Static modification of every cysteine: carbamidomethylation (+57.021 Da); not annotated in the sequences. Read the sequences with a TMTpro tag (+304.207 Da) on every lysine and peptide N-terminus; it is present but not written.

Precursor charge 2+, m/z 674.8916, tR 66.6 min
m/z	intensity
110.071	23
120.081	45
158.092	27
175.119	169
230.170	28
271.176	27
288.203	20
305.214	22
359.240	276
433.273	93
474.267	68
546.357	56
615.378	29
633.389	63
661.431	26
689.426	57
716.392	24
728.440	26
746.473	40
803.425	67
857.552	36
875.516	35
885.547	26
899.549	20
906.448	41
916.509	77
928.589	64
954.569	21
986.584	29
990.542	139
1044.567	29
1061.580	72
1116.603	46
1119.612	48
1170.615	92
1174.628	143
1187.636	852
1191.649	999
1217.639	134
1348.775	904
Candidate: QISLEDALR
Estimated confidence: 99%
Other possibilities: n/a
PTMs: only the fixed ones | Elemental formula: C52[13C]7H102N14[15N]2O19 | Monoisotopic mass: 1347.7683 Da | Error: +0.3 ppm | Matched intensity: 44% | Order not shown by the fragments: none
Explained peaks: 1348.78 [precursor+], 359.24 [y3+], 175.12 [y1+], 990.54 [b6+], 433.27 [b1+], 916.51 [y8+], 1061.58 [b7+], 474.27 [y4+], 803.43 [y7+], 633.39 [b3+], 546.36 [b2+], 746.47 [b4+], 875.52 [b5+], 615.38 [b3-H2O+], 158.09 [y1-NH3+], 271.18 [y2-NH3+], 716.39 [y6+], 305.21 [whole tag], 288.20 [y2+]

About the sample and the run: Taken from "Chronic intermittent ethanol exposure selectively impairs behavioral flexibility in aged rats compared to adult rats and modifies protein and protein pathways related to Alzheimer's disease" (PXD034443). Material from Rattus norvegicus was analysed. Sample conditions: material: hippocampus; time: aged (70 weeks old at start); tmt mix: ethanol gavage and water gavage rats; fraction: 24. Digestion enzyme: trypsin. Analysis was carried out on Q Exactive HF.